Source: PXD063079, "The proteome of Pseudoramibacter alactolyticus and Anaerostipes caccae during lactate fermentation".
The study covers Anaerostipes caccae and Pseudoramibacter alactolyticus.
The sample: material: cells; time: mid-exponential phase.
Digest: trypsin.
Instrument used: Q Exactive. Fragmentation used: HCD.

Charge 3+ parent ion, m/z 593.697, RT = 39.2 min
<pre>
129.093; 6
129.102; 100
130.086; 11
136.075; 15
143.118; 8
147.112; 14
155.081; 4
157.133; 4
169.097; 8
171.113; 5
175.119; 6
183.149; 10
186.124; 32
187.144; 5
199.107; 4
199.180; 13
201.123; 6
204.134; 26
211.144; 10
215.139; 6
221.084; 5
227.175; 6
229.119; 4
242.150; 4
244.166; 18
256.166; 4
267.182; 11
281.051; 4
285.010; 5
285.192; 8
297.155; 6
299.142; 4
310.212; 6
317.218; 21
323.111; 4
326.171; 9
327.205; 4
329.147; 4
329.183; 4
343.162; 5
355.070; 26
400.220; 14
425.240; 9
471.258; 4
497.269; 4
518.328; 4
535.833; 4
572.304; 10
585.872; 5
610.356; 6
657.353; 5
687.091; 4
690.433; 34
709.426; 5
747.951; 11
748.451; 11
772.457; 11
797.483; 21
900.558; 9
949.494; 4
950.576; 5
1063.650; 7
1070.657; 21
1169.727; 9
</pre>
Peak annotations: y1-H2O = 129.102, y1-NH3 = 130.086, internal-GL-CO = 143.118, y1 = 147.112, b2-NH3 = 169.097, internal-GL = 171.113, internal-PL-CO = 183.149, b2 = 186.124, internal-IL-CO = 199.180, y2 = 204.134, internal-PL = 211.144, internal-IL = 227.175, b3-H2O = 267.182, b3 = 285.192, internal-PLV = 310.212, y3 = 317.218, internal-DPL = 326.171, internal-NVI = 327.205, internal-ENV = 343.162, b4 = 400.220, internal-VDPL = 425.240, internal-KENV = 471.258, b5 = 497.269, y10(2+) = 535.833, b6 = 610.356, y13(2+) = 690.433, b7 = 709.426, y14(2+) = 747.951, y14(2+) iso1 = 748.451, y7 = 772.457, y15(2+) = 797.483, y8 = 900.558, y10 = 1070.657, y11 = 1169.727
Leading candidate: GKVDPLVGLKENVILGK (99%)
Modifications: none
Chemical formula: C81H143N21O23
Monoisotopic mass: 1778.0666 Da